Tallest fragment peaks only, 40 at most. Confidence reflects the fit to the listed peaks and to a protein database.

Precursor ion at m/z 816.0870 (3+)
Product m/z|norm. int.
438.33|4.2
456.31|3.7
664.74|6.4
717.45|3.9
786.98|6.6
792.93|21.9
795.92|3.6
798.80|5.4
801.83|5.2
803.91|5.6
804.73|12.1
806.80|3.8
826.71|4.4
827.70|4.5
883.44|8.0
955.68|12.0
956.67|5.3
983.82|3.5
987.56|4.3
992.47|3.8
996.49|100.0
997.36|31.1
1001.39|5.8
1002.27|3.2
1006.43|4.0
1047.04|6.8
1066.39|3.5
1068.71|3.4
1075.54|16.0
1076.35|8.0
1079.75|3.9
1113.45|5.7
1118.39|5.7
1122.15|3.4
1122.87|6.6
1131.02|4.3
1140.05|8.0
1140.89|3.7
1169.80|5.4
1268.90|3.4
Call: APEGTPEGGGLLVVTLHGAEDLEGK
Chance of being right: 99%
Modified residues: none
Elemental formula: C106H172N28O38
Precursor error: +0.2 ppm
Explained intensity: 42%
Backbone bonds with an ion: 6 of 24
Precursor neutral mass: 2445.239 Da
Order not shown by the fragments: A1-E3, G4-T5, P6-E7, G8-T15, H17-E23, G24-K25
What each peak is: 955.68: y9; 1068.71: y10; 883.44: y18 2+; 996.49: y20 2+; 1075.54: y22 2+; 456.31: b5; 1122.15: b23 2+; 956.67: y9 iso1

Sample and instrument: Material from Selaginella moellendorffii was analysed. Recorded for this sample: run type: fraction series; material: green tissue; extract: native protein extract, size exclusion chromatography; fraction: SEC fraction 05. Proteolysis was carried out with trypsin. Which instrument? Orbitrap Fusion Lumos. Fragment masses are of low resolution, good to about 0.5 m/z.